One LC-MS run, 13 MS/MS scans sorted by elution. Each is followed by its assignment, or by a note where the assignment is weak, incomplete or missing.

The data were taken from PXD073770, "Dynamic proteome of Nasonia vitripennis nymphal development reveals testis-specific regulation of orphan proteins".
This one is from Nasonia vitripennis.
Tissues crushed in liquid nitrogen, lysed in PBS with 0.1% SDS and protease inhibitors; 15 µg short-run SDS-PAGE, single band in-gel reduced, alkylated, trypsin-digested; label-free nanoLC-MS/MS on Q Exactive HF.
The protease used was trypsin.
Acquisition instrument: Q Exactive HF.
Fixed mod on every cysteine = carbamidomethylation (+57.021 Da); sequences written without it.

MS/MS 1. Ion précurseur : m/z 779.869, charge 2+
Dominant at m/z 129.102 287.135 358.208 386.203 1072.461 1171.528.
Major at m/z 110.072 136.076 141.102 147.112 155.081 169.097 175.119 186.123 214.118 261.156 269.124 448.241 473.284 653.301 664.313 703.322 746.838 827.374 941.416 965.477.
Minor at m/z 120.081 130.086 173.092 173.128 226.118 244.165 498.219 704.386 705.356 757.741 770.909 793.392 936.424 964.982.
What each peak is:
147.112 → y1 +K
448.241 → y4 +TEA
664.313 → y6 +TD
827.374 → y7 +Y
941.416 → y8 +N
1072.461 → y9 +M
1171.528 → y10 +V
173.092 → b2 +AT
287.135 → b3 +N
386.203 → b4 +V
129.102 → y1-H2O
130.086 → y1-NH3
155.081 → b2-H2O
269.124 → b3-H2O
358.208 → a4
186.123 → NV-CO internal
214.118 → NV internal
136.076 → immonium Y
Leading candidate: ATNVVMNYTDTEAK at M+2
ID confidence: 0.99
Not ruled out: n/a
Matched intensity: 62%; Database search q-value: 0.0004

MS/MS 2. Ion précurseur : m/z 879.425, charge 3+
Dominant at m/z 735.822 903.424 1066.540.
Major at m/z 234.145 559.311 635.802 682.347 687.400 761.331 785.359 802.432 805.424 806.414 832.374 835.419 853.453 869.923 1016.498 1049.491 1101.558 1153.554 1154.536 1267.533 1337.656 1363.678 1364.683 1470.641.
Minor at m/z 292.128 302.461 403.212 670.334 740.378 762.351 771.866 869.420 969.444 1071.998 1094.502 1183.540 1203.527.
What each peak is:
234.145 → y2 +SK
559.311 → y5 +PDI
687.400 → y6 +K
802.432 → y7 +D
1066.540 → y9 +YT
1337.656 → y12 +GDV
969.444 → y18^2+
1183.540 → y22^2+
835.419 → b8
1094.502 → b11 +GSD
1470.641 → b15
735.822 → b15^2+
785.359 → b16^2+ +V
Leading candidate: VAVSHGFHGSDGFGDVYTDKPDISK at M+1
ID confidence: 0.90
Not ruled out: n/a
Matched intensity: 40%; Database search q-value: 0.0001; Taxon: Nasonia vitripennis

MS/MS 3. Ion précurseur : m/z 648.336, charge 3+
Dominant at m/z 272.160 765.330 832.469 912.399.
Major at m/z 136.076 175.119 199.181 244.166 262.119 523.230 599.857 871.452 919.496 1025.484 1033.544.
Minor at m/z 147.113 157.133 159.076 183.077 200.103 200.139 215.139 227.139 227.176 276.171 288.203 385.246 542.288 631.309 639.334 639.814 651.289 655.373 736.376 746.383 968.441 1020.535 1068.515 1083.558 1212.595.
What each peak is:
175.119 → y1 +R
542.288 → y4 +MVH
655.373 → y5 +L
1083.558 → y9
1212.595 → y10 +E
871.452 → y16^2+
200.103 → b2 +AQ
183.077 → b2-NH3
Leading candidate: AQGGSSLKEGELELMVHR at M+2
ID confidence: 0.90
Not ruled out: n/a
Matched intensity: 16%; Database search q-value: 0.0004

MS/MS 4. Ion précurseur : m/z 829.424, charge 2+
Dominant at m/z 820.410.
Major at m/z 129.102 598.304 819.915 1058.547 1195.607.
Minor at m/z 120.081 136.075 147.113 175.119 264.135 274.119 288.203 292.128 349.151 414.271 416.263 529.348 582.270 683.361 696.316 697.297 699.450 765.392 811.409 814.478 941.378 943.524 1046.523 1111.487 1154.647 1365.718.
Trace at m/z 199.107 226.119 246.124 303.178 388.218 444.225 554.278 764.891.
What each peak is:
175.119 → y1 +R
303.178 → y2 +Q
416.263 → y3 +L
529.348 → y4 +I
699.450 → y6 +AV
814.478 → y7 +D
943.524 → y8 +E
1058.547 → y9 +D
1195.607 → y10 +H
598.304 → y10^2+
1365.718 → y12 +GI
683.361 → y12^2+
764.891 → y13^2+ +Y
292.128 → b2 +QY
349.151 → b3 +G
274.119 → b2-H2O
444.225 → b4-H2O
582.270 → b5-NH3
696.316 → b6-H2O
697.297 → b6-NH3
264.135 → a2
819.915 → prec-H2O^2+
820.410 → prec-NH3^2+
136.075 → immonium Y
765.392 → y13^2+ isotope
Leading candidate: QYGIHDEDAVILQR at M+1
ID confidence: 0.99
Not ruled out: n/a
Matched intensity: 78%; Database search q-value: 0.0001

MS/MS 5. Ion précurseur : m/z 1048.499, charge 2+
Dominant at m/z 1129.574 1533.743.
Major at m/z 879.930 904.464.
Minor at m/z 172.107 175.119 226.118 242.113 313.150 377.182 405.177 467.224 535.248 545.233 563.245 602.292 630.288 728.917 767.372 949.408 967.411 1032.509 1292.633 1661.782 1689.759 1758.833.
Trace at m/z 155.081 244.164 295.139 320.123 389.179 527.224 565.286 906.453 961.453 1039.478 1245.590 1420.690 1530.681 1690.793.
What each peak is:
175.119 → y1 +R
904.464 → y9
1032.509 → y11 +GA
1129.574 → y12 +P
565.286 → y12^2+
1292.633 → y13 +Y
1420.690 → y15 +GA
1533.743 → y16 +P[Oxidation]
767.372 → y16^2+
1661.782 → y18 +GA
1758.833 → y19 +P
879.930 → y19^2+
961.453 → y20^2+ +Y
563.245 → b6
967.411 → b10
320.123 → b3-H2O
545.233 → b6-H2O
949.408 → b10-H2O
535.248 → a6
1039.478 → prec-H2O^2+
155.081 → PG internal
226.118 → PQ internal
242.113 → GAP[Oxidation] internal
313.150 → AP[Oxidation]GA internal
377.182 → FAGT internal
389.179 → YPGA internal
405.177 → SYPG internal
467.224 → PGAP[Oxidation]GA internal
Leading candidate: SSYPGAP[Oxidation]GAYPGAPQGFAGTAR
ID confidence: 0.40
Not ruled out: something unlisted, probability 0.60

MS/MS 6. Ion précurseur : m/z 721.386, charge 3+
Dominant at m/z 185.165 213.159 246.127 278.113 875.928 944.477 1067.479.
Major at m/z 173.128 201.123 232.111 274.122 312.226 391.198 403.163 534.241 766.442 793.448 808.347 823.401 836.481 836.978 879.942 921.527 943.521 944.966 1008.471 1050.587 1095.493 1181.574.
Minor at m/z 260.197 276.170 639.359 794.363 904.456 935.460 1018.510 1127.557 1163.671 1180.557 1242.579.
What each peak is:
875.928 → y15^2+
213.159 → b2 +LV
312.226 → b3 +V
185.165 → a2
Leading candidate: LVVVPESEKIYVEEVESGR at M+1
ID confidence: 0.25
Not ruled out: something unlisted, probability 0.75

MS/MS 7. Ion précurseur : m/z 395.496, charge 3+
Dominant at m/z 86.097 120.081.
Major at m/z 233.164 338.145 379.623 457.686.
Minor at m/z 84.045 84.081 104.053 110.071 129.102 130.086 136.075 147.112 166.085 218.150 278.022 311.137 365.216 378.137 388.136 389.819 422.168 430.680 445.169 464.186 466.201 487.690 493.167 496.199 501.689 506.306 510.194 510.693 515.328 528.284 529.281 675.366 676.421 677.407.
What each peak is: -
Leading candidate: no reliable match

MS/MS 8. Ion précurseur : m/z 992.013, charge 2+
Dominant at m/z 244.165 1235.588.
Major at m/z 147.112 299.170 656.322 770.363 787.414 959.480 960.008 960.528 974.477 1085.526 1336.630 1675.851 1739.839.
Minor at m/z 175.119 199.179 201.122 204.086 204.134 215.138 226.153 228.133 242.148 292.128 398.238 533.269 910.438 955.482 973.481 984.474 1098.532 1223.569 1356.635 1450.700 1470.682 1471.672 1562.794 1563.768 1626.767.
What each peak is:
147.112 → y1 +K
244.165 → y2 +P
656.322 → y6
770.363 → y7 +N
1085.526 → y10 +MAI
1470.682 → y14
228.133 → b3 +GAV
299.170 → b4 +A
398.238 → b5 +V
226.153 → y2-H2O
242.148 → AVA internal
Leading candidate: GAVAVIDGNVMAINPGEEPK at M+2
ID confidence: 0.70
Not ruled out: GAVAVIDGN[Deamidated]VMAINPGEEPK at M+1, probability 0.20
Either deamidation, or the instrument picked a heavier isotope.
Taxon: Nasonia vitripennis

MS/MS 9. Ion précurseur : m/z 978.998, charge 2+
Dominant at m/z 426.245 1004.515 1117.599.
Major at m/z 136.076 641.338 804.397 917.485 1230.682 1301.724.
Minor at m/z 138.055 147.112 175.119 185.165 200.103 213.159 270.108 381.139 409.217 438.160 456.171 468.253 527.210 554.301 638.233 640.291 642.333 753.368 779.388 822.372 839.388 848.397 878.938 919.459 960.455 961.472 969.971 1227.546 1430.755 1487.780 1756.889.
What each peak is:
175.119 → y1 +R
426.245 → y4 +PGP
554.301 → y5 +Q
641.338 → y6 +S
804.397 → y7 +Y
917.485 → y8 +L
1004.515 → y9 +S
1117.599 → y10 +L
1230.682 → y11 +L
1301.724 → y12 +A
1430.755 → y13 +E
1487.780 → y14 +G
1756.889 → y17 +GPD
878.938 → y17^2+
200.103 → b2 +AQ
839.388 → b9
409.217 → y4-NH3
638.233 → b7-NH3
822.372 → b9-NH3
969.971 → prec-NH3^2+
270.108 → GPD internal
136.076 → immonium Y
Leading candidate: AQGPDGEALLSLYSQPGPR at M+1
ID confidence: 0.99
Not ruled out: n/a
Matched intensity: 75%; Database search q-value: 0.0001; Taxon: Nasonia vitripennis

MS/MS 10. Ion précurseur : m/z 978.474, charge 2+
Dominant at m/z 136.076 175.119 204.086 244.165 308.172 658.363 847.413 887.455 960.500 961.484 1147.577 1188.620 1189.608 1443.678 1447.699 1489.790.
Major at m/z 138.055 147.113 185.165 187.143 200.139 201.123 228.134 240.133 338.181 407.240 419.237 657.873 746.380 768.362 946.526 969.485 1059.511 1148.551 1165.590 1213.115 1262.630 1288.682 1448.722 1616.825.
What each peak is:
175.119 → y1 +R
746.380 → y7
847.413 → y8 +T
960.500 → y9 +L
1188.620 → y11 +EV
1447.699 → y13 +CV
Leading candidate: TMQFCVEVLTSANTTPR at M+1
ID confidence: 0.90
Not ruled out: n/a
Matched intensity: 21%; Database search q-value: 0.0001

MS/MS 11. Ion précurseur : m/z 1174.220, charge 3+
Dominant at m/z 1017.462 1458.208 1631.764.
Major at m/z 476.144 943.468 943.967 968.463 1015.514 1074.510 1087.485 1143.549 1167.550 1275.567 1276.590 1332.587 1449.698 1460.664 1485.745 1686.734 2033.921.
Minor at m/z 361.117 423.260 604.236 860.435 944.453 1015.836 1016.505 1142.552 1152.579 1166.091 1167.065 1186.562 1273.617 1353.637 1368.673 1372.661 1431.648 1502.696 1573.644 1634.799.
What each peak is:
423.260 → y3 +YLK
968.463 → y7
1573.644 → y12
1686.734 → y13 +L
2033.921 → y16 +PHI
1017.462 → y16^2+
1167.065 → y19^2+ +SVL
1458.208 → y24^2+
361.117 → b3 +ACE
476.144 → b4 +D
604.236 → b5 +K
1087.485 → b9
1186.562 → b10 +V
1372.661 → b12 +SV
1485.745 → b13 +L
860.435 → b15^2+ +PH
1449.698 → y24-NH3^2+
1167.550 → prec-H2O^3+
Leading candidate: ACEDKPLCIVSVLPHILDCQSDCRNDYLK at M+2
ID confidence: 0.90
Not ruled out: n/a
Matched intensity: 51%; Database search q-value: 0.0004; Taxon: Nasonia vitripennis

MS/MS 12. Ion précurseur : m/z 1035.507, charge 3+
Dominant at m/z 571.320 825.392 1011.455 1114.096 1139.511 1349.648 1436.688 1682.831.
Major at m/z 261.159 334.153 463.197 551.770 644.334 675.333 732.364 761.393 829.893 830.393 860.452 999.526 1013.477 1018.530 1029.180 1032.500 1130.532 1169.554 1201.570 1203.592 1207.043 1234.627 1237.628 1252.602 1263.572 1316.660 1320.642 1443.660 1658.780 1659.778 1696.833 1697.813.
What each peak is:
761.393 → y6
860.452 → y7 +V
1018.530 → y9 +GT
261.159 → b2 +IF
1130.532 → y10-NH3
1029.180 → prec-NH3^3+
Leading candidate: IFISNTFYPAKEATENEEGTVASWELR at M+2
ID confidence: 0.35
Not ruled out: IFISN[Deamidated]TFYPAKEATENEEGTVASWELR at M+1, probability 0.15; IFISNTFYPAKEATEN[Deamidated]EEGTVASWELR at M+1, probability 0.10; something unlisted, probability 0.40
Either deamidation, or the instrument picked a heavier isotope.

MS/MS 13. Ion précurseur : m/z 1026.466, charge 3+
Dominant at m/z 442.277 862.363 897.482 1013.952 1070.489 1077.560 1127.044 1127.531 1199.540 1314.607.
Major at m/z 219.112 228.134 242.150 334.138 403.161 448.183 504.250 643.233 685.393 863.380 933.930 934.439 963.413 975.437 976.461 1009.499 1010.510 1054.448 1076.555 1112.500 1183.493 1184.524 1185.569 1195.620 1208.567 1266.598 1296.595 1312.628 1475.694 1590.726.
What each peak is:
504.250 → y4
862.363 → y7 +NED
975.437 → y8 +L
1112.500 → y9 +H
1199.540 → y10 +S
1312.628 → y11 +L
1475.694 → y12 +Y
1590.726 → y13 +D
933.930 → y15^2+ +YI
1013.952 → y16^2+ +C
1070.489 → y17^2+ +L
1127.044 → y18^2+ +I
1208.567 → y19^2+ +Y
1314.607 → y21^2+ +PD
219.112 → b2 +FA
334.138 → b3 +D
448.183 → b4 +N
643.233 → b6-NH3
228.134 → LN internal
934.439 → y15^2+ isotope
Leading candidate: FADNPDYILCYIDYLSHLNEDNNTR at M+2
ID confidence: 0.98
Not ruled out: n/a
Matched intensity: 58%; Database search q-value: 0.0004; Taxon: Nasonia vitripennis